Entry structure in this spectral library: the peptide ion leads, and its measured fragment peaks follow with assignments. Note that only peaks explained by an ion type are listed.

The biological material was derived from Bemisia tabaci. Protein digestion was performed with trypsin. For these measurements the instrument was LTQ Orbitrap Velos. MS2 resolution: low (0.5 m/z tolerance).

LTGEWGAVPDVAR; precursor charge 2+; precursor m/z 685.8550
557.29	100	y5
558.31	20	y5 isotope
587.32	17	b5
588.36	3	b5 isotope
626.30	3	b6-H2O
629.41	9	y12++
644.35	6	b6
656.39	35	y6
657.45	5	y6 isotope
676.90	20	prec-H2O++
697.33	10	b7-H2O
698.39	2	b7-H2O isotope
715.39	11	b7
716.45	2	b7 isotope
727.37	17	y7
728.47	4	y7 isotope
784.42	61	y8
785.42	17	y8 isotope
796.37	22	b8-H2O
797.44	7	b8-H2O isotope
814.40	44	b8
815.35	17	b8 isotope
970.41	33	y9
971.41	15	y9 isotope
1156.45	8	y11
1157.59	3	y11 isotope
Posterior probability: 99%

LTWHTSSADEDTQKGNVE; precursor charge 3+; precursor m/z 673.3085
247.21	3	y2
500.33	4	b9++
546.28	4	y5
564.85	6	b10++
618.46	11	b17-H2O+++
624.38	33	b17+++
657.34	5	y6-NH3
663.91	24	b12-H2O++
736.91	6	b13++
801.00	10	b14++
829.58	3	b15++
872.43	2	y8-H2O
886.50	52	b16++
890.34	3	y8
927.03	17	b17-H2O++
936.03	100	b17++
999.40	3	b9
Posterior probability: 99%

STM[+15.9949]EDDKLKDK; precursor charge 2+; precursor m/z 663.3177
262.28	3	y2
503.27	3	y4
569.22	4	y9++
580.10	3	b5
613.39	5	y5-H2O
619.90	2	y10++
631.42	100	y5
632.33	4	y5 isotope
654.43	45	prec-H2O++
695.15	4	b6
746.40	6	y6
861.46	4	y7
862.50	2	y7 isotope
936.29	4	b8
937.33	2	b8 isotope
990.41	2	y8
1064.31	5	b9
1065.25	2	b9 isotope
1179.30	5	b10
1180.33	2	b10 isotope
Posterior probability: 99%